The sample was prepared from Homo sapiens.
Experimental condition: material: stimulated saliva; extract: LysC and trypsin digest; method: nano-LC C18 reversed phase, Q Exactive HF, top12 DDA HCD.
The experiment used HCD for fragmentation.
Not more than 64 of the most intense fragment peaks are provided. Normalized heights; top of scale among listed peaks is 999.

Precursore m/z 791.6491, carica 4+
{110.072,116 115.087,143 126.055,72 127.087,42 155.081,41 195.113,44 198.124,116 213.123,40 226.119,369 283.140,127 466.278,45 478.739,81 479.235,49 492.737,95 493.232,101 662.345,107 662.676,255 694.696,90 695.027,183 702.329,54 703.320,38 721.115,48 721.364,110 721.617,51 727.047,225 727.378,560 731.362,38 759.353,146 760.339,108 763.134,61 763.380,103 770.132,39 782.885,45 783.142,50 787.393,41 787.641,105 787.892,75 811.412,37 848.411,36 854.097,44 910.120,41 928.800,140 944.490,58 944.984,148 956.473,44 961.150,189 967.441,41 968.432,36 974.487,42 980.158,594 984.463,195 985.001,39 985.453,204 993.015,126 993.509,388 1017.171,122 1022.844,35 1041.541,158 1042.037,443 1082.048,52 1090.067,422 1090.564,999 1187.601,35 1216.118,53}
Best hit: PQGPPQQGGHPPPPQGRPQGPPQ(deam)QGGHPRPP
Confidence: weak
Could also be: PQGPPQQGGHPPPPQGRPQGPPQQ(deam)GGHPRPP (very weak); PQGPPQQGGHPPPPQ(deam)GRPQGPPQQGGHPRPP (very weak); PQGPPQQGGHPPPPQGRPQ(deam)GPPQQGGHPRPP (very weak)
The fragments leave the site open.
Ion assignments for the leading candidate:
- 110.072: imm(H)
- 127.087: int(GP-CO)
- 155.081: int(GP)
- 195.113: y2-H2O+
- 198.124: a2+
- 213.123: y2+
- 226.119: b2+
- 283.140: b3+
- 466.278: y4+
- 479.235: y9-NH3++
- 492.737: b10++
- 662.676: y19+++
- 695.027: y20+++
- 721.115: y28++++
- 721.364: y28++++ iso1
- 721.617: y28++++ iso2
- 727.378: y21+++
- 787.393: prec-NH3++++
- 787.641: prec-NH3++++ iso1
- 787.892: prec-NH3++++ iso2
- 928.800: y27+++
- 944.984: y18++
- 956.473: a10+
- 961.150: y28+++
- 967.441: b10-NH3+
- 974.487: y9+
- 980.158: y29+++
- 984.463: b10+
- 985.001: y19-NH3++
- 993.509: y19++
- 1022.844: y30+++
- 1042.037: y20++
- 1082.048: y21-NH3++
- 1090.564: y21++
- 1187.601: y23++
- 1216.118: y24++